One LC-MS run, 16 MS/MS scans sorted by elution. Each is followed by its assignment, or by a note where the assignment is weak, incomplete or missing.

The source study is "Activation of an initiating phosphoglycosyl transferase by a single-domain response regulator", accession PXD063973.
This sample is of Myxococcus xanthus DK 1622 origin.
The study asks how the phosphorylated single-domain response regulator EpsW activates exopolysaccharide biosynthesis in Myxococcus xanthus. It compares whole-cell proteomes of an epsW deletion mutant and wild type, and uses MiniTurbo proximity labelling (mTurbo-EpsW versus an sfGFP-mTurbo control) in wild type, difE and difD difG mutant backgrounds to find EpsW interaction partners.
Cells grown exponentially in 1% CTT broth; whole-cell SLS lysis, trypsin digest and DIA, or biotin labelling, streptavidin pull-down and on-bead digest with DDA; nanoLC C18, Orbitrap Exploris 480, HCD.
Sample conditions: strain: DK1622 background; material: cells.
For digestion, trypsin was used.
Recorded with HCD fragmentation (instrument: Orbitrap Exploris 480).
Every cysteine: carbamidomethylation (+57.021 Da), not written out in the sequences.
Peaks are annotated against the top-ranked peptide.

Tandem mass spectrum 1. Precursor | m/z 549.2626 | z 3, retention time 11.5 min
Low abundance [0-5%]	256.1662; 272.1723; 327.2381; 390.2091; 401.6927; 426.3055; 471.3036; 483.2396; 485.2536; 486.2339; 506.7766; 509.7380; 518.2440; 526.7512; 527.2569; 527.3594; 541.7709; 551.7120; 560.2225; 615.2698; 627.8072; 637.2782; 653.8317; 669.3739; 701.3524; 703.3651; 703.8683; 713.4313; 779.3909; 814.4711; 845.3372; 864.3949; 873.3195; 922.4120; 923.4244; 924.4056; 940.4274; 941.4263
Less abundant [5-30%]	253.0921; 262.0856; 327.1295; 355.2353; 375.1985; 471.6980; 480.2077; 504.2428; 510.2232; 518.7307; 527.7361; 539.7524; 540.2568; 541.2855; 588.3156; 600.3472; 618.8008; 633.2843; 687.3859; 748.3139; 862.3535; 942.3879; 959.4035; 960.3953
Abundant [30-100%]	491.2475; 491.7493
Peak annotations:
internal PND 327.13
b3 327.24
y3 375.20
b4 426.31
y8-NH3++ 471.70
y8++ 480.21
y4-H2O 486.23
y4 504.24
b5 527.36
y9-NH3++ 551.71
y9++ 560.22
y5-H2O 615.27
y5 633.28
b6-H2O 669.37
b6 687.39
y6 748.31
y7-NH3 845.34
y7 862.35
y8-NH3 942.39
y8 959.40
First choice: VKVVTCPNDEEEAR (0.90)
Intensity explained: 29%
Backbone bonds with an ion: 9 of 13
Protein's organism: Myxococcus xanthus

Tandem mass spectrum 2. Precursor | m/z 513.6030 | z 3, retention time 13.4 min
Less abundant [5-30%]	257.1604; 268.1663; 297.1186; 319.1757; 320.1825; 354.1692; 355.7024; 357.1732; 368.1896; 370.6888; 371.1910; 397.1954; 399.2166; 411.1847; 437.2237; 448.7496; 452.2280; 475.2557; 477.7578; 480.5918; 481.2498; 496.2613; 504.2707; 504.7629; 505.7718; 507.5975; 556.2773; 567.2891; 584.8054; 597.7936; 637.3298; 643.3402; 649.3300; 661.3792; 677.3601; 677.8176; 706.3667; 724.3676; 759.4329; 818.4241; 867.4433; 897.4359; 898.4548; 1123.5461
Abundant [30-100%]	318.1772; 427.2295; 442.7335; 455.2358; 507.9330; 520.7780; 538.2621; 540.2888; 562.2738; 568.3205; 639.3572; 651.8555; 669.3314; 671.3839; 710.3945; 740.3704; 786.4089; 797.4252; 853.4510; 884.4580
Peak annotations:
y3 318.18
y6++ 320.18
b3-NH3 354.17
y7++ 355.70
b3 371.19
y8++ 399.22
b4-NH3 411.18
y4-H2O 437.22
y9++ 442.73
y4 455.24
prec-H2O+++ 507.60
prec-H2O+++ M+1 507.93
y11++ 520.78
b6-H2O 538.26
b6 556.28
y5 568.32
y13++ 584.81
b7-H2O 637.33
y6 639.36
y14++ 649.33
y7 710.39
b8-H2O 724.37
y8 797.43
y9 884.46
First choice: QLEGAGVSSAAIHGNK (0.99)
Intensity explained: 46%
Backbone bonds with an ion: 11 of 15
Protein's organism: Myxococcus xanthus

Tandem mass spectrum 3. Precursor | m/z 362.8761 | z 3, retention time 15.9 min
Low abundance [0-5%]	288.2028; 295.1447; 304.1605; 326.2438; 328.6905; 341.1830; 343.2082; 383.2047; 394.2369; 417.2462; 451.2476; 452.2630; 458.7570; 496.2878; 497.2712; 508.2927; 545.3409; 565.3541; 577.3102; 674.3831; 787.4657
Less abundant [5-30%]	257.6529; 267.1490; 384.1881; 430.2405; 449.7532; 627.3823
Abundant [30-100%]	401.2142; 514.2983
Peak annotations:
y2 288.20
y5-H2O++ 328.69
y6++ 394.24
y3 417.25
y7-H2O++ 449.75
y7++ 458.76
y8++ 508.29
y4 545.34
y5 674.38
y6 787.47
First choice: AVELEKELR (0.90)
Intensity explained: 10%
Backbone bonds with an ion: 7 of 8
Protein's organism: Myxococcus xanthus

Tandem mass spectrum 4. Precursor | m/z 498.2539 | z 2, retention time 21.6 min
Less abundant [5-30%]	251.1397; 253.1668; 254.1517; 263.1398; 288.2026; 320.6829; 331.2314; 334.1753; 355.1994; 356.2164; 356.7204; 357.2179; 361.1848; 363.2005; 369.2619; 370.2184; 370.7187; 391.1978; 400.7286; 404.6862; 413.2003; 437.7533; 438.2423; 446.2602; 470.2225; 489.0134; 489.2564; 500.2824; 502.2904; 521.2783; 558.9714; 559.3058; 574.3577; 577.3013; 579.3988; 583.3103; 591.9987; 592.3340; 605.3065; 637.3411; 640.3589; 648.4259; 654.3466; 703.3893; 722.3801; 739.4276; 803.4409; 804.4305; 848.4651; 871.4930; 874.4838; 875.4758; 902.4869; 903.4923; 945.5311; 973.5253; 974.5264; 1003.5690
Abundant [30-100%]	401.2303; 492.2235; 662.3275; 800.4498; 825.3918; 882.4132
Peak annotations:
b3 334.18
y3 361.18
a4 363.20
b4 391.20
y7-NH3++ 404.69
y7++ 413.20
y4 492.22
y5 605.31
y6 662.33
y7 825.39
y8 882.41
First choice: LGYGIMDAR (0.99)
Intensity explained: 31%
Backbone bonds with an ion: 6 of 8
Protein's organism: Myxococcus xanthus
Apparently also in the isolation window: NVVIRPLCYAPEKDIAK/4 at m/z 497.28, with y3 331.23, y4 446.26, y5 574.36, y7 800.45, y8 871.49

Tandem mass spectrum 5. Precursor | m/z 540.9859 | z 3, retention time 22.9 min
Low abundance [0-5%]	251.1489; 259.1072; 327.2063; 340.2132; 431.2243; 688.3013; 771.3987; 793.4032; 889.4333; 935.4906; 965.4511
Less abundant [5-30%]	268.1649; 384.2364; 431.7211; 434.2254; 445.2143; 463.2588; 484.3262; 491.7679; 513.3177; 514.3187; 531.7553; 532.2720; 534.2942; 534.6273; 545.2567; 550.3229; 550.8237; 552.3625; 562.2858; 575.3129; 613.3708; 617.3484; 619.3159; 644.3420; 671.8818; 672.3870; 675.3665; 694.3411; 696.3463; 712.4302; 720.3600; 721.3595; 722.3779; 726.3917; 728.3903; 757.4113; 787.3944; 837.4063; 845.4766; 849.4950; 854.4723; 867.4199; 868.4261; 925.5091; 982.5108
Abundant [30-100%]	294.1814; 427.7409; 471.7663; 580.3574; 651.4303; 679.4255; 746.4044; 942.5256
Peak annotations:
internal PVA 268.16
b7++ 340.21
b4 384.24
y4 434.23
y9++ 471.77
y5-NH3 545.26
a6 552.36
y5 562.29
b6 580.36
a7 651.43
y6 675.37
b7 679.43
y7-H2O 728.39
y7 746.40
y8 845.48
y9 942.53
First choice: RAGVPVVPVALQGTEK (0.99)
Intensity explained: 53%
Backbone bonds with an ion: 8 of 15
Protein's organism: Myxococcus xanthus

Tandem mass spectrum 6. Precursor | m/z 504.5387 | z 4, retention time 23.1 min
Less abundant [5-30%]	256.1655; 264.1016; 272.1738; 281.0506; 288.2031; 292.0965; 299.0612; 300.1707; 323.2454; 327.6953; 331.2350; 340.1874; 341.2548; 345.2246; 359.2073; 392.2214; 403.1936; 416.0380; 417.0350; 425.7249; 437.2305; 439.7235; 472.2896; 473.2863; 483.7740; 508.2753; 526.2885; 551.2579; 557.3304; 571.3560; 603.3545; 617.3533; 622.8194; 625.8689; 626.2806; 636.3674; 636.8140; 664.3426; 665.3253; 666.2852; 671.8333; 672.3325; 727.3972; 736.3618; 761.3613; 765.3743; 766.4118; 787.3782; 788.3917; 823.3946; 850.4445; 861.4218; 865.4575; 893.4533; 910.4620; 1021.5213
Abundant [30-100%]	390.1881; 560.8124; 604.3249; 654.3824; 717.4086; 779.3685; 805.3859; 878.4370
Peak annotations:
b3-H2O 323.25
y6++ 327.70
y3 331.24
internal PEL 340.19
b3 341.25
b8++ 483.77
internal PPELA 508.28
y5 557.33
b10++ 560.81
b11++ 617.35
y6-H2O 636.37
y6 654.38
First choice: LKVPVYHEPGIQPPELAK (0.90)
Intensity explained: 24%
Backbone bonds with an ion: 7 of 17
Protein's organism: Myxococcus xanthus

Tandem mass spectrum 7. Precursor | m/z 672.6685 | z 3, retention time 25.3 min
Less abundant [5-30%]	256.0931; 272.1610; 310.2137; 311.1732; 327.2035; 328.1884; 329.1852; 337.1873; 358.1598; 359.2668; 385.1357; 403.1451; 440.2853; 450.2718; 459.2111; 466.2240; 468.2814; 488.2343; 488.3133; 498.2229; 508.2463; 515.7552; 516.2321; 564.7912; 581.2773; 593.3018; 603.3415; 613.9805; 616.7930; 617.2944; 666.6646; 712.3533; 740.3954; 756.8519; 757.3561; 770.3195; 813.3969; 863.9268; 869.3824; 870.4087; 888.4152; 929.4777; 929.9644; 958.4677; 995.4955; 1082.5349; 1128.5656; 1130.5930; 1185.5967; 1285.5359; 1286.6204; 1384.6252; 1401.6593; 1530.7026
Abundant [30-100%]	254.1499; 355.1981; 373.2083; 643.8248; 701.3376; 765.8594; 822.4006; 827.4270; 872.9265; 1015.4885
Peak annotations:
b3-H2O 254.15
b3 272.16
internal TGIG 329.19
b4-H2O 355.20
internal IED 358.16
y3 359.27
b4 373.21
internal EDTG 403.15
internal TIED 459.21
b5-H2O 468.28
y4 488.31
y9++ 508.25
y10++ 564.79
y11++ 593.30
y5 603.34
y12++ 643.82
prec-H2O+++ 666.66
y13++ 701.34
b7-H2O 712.35
y6 740.40
y14-H2O++ 756.85
y14-H2O++ M+1 757.36
y14++ 765.86
b8-H2O 813.40
y15++ 822.40
y7 827.43
y16-H2O++ 863.93
y16++ 872.93
y17++ 929.48
y8 958.47
y9 1015.49
y10 1128.57
y11 1185.60
y13 1401.66
y14 1530.70
First choice: GTLTIEDTGIGMSHDELVK (0.99)
Intensity explained: 78%
Backbone bonds with an ion: 15 of 18
Protein's organism: Myxococcus xanthus

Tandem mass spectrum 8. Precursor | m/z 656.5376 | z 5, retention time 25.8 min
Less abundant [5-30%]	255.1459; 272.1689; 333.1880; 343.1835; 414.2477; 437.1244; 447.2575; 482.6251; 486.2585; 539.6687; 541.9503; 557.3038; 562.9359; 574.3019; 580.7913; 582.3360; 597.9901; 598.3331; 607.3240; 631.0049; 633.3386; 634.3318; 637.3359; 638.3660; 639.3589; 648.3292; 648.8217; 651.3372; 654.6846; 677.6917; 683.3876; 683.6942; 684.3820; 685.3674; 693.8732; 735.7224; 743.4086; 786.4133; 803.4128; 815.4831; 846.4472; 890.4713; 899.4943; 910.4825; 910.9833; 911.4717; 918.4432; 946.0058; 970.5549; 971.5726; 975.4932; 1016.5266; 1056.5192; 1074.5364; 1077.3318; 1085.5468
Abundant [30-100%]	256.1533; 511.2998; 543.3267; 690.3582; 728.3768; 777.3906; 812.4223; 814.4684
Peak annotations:
y5++ 272.17
y3 333.19
y5 543.33
y10++ 580.79
y11++ 637.34
y12-NH3++ 685.37
y12++ 693.87
y20+++ 735.72
y13++ 743.41
y7 803.41
y8 918.44
b10-H2O 1056.52
b10 1074.54
First choice: EVGRPDGSYIKFDGNSAVLINKDMEPIGTR (0.90)
Intensity explained: 19%
Backbone bonds with an ion: 9 of 29
Protein's organism: Myxococcus xanthus
Apparently also in the isolation window: RGQGPETTIVHHAAPAPVAASVGVEYTAPAAPR/5 at m/z 656.55, with y4 414.25, y5 511.30, y6 582.34, y7 683.39, y8 846.45, y9 975.49

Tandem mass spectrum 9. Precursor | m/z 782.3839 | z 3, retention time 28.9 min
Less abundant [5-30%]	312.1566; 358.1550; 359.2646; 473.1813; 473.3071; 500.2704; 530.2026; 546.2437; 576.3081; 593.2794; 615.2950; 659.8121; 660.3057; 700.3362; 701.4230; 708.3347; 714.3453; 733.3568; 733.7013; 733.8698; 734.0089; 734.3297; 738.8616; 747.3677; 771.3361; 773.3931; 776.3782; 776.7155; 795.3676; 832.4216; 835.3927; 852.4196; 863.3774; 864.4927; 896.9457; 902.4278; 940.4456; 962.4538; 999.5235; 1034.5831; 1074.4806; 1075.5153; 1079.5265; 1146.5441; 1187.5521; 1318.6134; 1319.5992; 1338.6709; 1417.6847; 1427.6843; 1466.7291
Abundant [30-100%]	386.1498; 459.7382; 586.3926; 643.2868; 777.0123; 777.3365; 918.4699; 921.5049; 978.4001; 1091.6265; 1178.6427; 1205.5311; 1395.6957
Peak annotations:
b13++ 733.36
prec-H2O+++ 776.38
prec-NH3+++ 776.72
y7-NH3 863.38
y9 1074.48
y10 1187.55
First choice: FPQTDIDEVILGHTNEPEYK (0.60)

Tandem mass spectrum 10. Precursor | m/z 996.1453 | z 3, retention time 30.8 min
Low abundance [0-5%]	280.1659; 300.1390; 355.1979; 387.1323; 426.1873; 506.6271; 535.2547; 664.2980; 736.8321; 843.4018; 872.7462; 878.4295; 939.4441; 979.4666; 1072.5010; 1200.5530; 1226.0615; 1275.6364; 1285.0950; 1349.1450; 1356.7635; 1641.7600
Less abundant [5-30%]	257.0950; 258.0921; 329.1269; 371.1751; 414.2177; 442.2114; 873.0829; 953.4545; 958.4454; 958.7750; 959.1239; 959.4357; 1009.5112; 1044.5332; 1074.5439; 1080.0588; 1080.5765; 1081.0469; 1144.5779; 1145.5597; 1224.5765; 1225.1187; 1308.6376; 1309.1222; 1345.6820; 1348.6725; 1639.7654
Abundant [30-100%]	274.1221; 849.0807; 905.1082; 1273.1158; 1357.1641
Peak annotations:
internal CP 258.09
b2 274.12
internal CPA 329.13
b3 371.18
internal PCE 387.13
a4 414.22
b4 442.21
y4 535.25
y5 664.30
y7 878.43
y24+++ 905.11
y25+++ 958.45
y25+++ M+1 958.78
y18++ 1044.53
y9 1074.54
y19++ 1080.06
y20++ 1144.58
y21++ 1224.58
y22++ 1273.12
y23++ 1308.64
y11 1345.68
y24++ 1357.16
b15 1641.76
First choice: LCPAPCEAACVLAIDRDPVTIEQMEK (0.90)
Intensity explained: 64%
Backbone bonds with an ion: 13 of 25
Protein's organism: Myxococcus xanthus

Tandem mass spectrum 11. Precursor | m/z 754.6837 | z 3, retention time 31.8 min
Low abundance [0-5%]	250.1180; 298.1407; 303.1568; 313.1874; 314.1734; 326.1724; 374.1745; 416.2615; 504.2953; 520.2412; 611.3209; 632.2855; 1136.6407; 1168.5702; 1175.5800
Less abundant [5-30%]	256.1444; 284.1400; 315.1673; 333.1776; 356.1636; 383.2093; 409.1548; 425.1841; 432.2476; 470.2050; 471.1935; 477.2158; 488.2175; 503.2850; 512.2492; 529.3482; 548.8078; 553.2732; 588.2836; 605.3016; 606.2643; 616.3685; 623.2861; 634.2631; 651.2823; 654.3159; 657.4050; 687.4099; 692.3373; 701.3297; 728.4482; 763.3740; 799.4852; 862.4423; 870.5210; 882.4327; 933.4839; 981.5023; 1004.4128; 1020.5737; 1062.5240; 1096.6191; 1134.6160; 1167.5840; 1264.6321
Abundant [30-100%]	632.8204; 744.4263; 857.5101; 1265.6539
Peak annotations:
y5++ 303.16
y5-NH3 588.28
y5 605.30
b6 632.29
y6 692.34
y7 763.37
y8 862.44
y9 933.48
b9 1004.41
y10 1062.52
First choice: GMSGLWEDQPVEAVASPEGFR (0.90)
Intensity explained: 12%
Backbone bonds with an ion: 8 of 20
Protein's organism: Myxococcus xanthus
Apparently also in the isolation window: EIMNYIGALAVEGK/2 at m/z 754.39, with y3 333.18, b3 374.17, y4 432.25, b4 488.22, y5 503.29, y6 616.37, b5 651.28, y8 744.43, y9 857.51, y10 1020.57, y11 1134.62, y12 1265.65

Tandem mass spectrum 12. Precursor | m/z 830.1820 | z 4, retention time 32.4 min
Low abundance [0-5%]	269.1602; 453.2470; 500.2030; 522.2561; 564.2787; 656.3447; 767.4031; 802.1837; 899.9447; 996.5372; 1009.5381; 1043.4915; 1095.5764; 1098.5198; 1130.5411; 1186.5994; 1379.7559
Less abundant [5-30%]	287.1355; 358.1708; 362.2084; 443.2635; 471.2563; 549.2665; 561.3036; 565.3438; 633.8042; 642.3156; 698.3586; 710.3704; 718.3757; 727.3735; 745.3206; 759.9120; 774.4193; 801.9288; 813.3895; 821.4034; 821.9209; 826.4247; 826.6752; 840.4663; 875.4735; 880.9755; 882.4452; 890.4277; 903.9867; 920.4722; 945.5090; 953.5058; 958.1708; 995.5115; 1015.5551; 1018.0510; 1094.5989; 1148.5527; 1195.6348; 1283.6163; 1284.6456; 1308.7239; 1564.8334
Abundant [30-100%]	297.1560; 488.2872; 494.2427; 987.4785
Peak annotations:
b3 287.14
internal PAQ 297.16
b4 358.17
a5 443.26
b5-H2O 453.25
b5 471.26
y4 488.29
y9++ 494.24
y10-H2O++ 549.27
y12-NH3++ 633.80
y12++ 642.32
b7 656.34
y6 718.38
b8 727.37
b9 840.47
b17++ 875.47
y8 890.43
b18++ 903.99
y9 987.48
b20-NH3++ 1009.54
b20++ 1018.05
y10-NH3 1098.52
y12 1283.62
First choice: ASQALGQALTVLDRPVEGVEPAQPGDTEPPFK (0.90)
Intensity explained: 59%
Backbone bonds with an ion: 13 of 31
Protein's organism: Myxococcus xanthus

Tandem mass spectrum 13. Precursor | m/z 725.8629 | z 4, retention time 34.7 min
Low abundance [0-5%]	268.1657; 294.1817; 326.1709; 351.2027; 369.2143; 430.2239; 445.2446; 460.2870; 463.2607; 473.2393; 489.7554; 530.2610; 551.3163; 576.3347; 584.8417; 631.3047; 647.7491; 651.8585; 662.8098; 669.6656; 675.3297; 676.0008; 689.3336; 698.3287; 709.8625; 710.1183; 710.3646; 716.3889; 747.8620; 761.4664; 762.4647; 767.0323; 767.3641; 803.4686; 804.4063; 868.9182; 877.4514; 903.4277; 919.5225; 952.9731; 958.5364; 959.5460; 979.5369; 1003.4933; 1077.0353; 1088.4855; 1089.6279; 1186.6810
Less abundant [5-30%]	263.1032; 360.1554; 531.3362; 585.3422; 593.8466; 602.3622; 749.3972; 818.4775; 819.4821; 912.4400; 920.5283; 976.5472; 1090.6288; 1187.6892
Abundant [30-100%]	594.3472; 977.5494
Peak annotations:
y8-H2O++ 430.22
y4 460.29
y9++ 489.76
y6-NH3 585.34
y6 602.36
b12++ 662.81
b19+++ 675.33
b13++ 698.33
prec-CH4SO++++ 709.86
prec-CH4SO++++ M+1 710.12
prec-CH4SO++++ M+2 710.36
b14++ 747.86
y7 749.40
b21+++ 767.03
b21+++ M+1 767.36
b15++ 804.41
b16++ 868.92
y8 877.45
b17-H2O++ 903.43
b17++ 912.44
b18-H2O++ 952.97
b19-H2O++ 1003.49
b10 1088.49
First choice: VEDGKEESVDVHAVLESVTQM(ox)AASVVR (0.90)
Intensity explained: 20%
Backbone bonds with an ion: 12 of 26
Protein's organism: Myxococcus xanthus
Apparently also in the isolation window: FDPIGTGPLGTVFK/2 at m/z 724.89, with b2 263.10, y2 294.18, b3 360.16, b4 473.24, b5 530.26, y5 551.32, y8 818.48, y9 919.52, y10 976.55, y11 1089.63, y12 1186.68

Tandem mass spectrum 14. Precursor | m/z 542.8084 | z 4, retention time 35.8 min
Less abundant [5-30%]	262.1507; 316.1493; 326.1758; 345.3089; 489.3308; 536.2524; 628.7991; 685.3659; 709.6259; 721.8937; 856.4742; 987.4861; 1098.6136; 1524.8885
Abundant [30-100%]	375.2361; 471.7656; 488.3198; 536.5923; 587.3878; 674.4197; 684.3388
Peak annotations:
y2 262.15
y3 375.24
y4 488.32
y5 587.39
y6 674.42
First choice: AIQQLGEMKVPEAVSVLLSR (0.90)
Intensity explained: 39%
Backbone bonds with an ion: 5 of 19
Protein's organism: Myxococcus xanthus

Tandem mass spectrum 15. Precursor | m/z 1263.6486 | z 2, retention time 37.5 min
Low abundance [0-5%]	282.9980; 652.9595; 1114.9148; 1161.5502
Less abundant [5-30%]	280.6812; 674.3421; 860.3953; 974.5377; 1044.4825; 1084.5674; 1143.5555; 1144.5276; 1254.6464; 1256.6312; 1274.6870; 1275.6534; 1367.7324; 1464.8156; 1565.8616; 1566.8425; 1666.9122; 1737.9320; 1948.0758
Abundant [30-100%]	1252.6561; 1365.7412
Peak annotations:
y6 674.34
b7 860.40
y19++ 974.54
b9-H2O 1044.48
y10 1084.57
b10-H2O 1143.56
b10-NH3 1144.53
b10 1161.55
y12 1252.66
prec-H2O++ 1254.65
b11-H2O 1256.63
y13 1365.74
y14 1464.82
y15 1565.86
y16 1666.91
y17 1737.93
y19 1948.08
First choice: WDYNPLATTVLPAPIAEPVSESR (0.90)
Intensity explained: 84%
Backbone bonds with an ion: 9 of 22
Protein's organism: Myxococcus xanthus

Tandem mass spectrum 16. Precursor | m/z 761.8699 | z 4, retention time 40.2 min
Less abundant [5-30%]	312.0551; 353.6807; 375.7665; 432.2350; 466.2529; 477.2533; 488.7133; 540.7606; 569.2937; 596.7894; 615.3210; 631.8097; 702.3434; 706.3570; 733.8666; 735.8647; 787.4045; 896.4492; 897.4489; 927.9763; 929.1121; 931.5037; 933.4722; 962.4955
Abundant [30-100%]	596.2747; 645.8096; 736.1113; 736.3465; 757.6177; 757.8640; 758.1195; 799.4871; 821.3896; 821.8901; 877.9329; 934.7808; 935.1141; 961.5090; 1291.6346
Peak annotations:
y5++ 353.68
y3 432.24
y4 569.29
b10++ 596.27
b11++ 645.81
b12++ 702.34
y5 706.36
y12++ 736.35
prec-NH3++++ 757.62
prec-NH3++++ M+1 757.86
prec-NH3++++ M+2 758.12
b14++ 787.40
y14++ 821.39
y14++ M+1 821.89
y15++ 877.93
y23+++ 896.45
y24+++ 934.78
y24+++ M+1 935.11
First choice: NKDFTDRDAQVLGLSTDSEFVHHAWR (0.90)
Intensity explained: 61%
Backbone bonds with an ion: 9 of 25
Protein's organism: Myxococcus xanthus